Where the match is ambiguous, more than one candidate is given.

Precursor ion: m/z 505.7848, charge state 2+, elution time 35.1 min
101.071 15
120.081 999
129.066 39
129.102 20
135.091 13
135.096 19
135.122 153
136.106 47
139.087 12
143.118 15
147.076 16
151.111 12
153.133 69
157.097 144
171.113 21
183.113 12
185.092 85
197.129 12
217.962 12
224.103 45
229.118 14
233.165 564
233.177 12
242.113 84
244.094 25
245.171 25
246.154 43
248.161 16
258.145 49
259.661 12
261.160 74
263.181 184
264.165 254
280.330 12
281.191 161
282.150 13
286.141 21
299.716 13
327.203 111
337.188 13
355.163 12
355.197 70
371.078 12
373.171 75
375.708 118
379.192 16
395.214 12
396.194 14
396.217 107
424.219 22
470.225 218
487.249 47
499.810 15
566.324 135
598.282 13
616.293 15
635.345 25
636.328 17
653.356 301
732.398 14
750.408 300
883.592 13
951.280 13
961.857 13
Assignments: 101.07 = imm. Q | 120.08 = imm. F | 135.12 = y1-H2O | 136.11 = y1-NH3 | 143.12 = internal-GL-CO | 153.13 = y1 | 157.10 = internal-PS-CO | 171.11 = internal-GL | 185.09 = internal-PS | 224.10 = internal-PSG-H2O | 229.12 = internal-LD | 233.17 = a2 | 242.11 = internal-PSG | 244.09 = internal-DQ | 258.15 = internal-SGL | 261.16 = b2 | 263.18 = y2-H2O | 264.17 = y2-NH3 | 281.19 = y2 | 286.14 = internal-GLD | 355.20 = internal-PSGL | 373.17 = internal-SGLD | 375.71 = y7^2+ | 379.19 = y3-NH3 | 396.22 = y3 | 470.23 = internal-PSGLD | 566.32 = y5 | 598.28 = internal-PSGLDQ | 635.35 = y6-H2O | 636.33 = y6-NH3 | 653.36 = y6 | 732.40 = y7-H2O | 750.41 = y7
Best candidate: LFPSGLDQK[Label:13C(6)]
Probability: 99%
Chemical formula: C40[13C]6H73N11O14
Monoisotopic mass: 1009.5540 Da
Intensity explained: 88%
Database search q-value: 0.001
Source protein: Calreticulin (Calr, P14211)

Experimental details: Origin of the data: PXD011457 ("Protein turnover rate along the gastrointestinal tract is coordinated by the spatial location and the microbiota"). Material from Mus musculus was analysed. Digested with trypsin. Fragmentation mode: HCD.